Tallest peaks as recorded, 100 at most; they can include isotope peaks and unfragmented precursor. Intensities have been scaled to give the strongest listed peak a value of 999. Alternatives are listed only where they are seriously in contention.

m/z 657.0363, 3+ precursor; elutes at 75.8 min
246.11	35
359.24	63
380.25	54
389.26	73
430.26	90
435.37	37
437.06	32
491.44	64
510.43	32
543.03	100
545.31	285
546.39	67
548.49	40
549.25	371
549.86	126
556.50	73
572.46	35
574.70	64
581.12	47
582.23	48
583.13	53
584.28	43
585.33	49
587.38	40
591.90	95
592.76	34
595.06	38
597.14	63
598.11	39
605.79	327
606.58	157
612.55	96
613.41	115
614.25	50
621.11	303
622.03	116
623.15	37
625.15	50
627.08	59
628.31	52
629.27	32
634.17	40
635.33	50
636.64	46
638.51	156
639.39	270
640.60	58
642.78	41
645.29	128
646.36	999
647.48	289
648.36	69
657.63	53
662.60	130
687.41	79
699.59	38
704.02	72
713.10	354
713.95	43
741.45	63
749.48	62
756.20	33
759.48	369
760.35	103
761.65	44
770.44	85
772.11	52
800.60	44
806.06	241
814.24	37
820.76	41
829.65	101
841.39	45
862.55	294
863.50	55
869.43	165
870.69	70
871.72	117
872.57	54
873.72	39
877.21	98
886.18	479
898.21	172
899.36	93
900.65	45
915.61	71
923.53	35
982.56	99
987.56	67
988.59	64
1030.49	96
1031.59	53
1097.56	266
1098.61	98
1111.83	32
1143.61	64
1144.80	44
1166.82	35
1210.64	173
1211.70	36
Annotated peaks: 246.11 [y2], 359.24 [y3], 430.26 [y4], 545.31 [y5], 646.36 [y6], 759.48 [y7], 987.56 [y9], 772.11 [y14 2+], 829.65 [y15 2+], 886.18 [y16 2+], 869.43 [b8], 982.56 [b9], 1097.56 [b10], 549.25 [b10 2+], 1210.64 [b11], 605.79 [b11 2+], 662.60 [b12 2+], 713.10 [b13 2+], 806.06 [b15 2+], 862.55 [b16 2+], 898.21 [b17 2+], 741.45 [y7-H2O], 877.21 [y16-H2O 2+], 770.44 [b14 2+ or a7], 546.39 [y5 iso1], 647.48 [y6 iso1], 760.35 [y7 iso1], 1098.61 [b10 iso1], 1211.70 [b11 iso1]
Proposed peptide: VVIDQDKAIDIITDAIAR
Certainty: very high, 99%
Calculated monoisotopic mass: 1968.0892 Da; Mass error: -1.1 ppm; Share of listed intensity explained: 56%; Neutral mass: 1968.087 Da; Residues whose order the peaks leave open: Q5-A8

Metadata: Digestion of the proteins employed trypsin. Instrument: LTQ Orbitrap Velos, CID. Fragment m/z values are accurate only to about 0.5.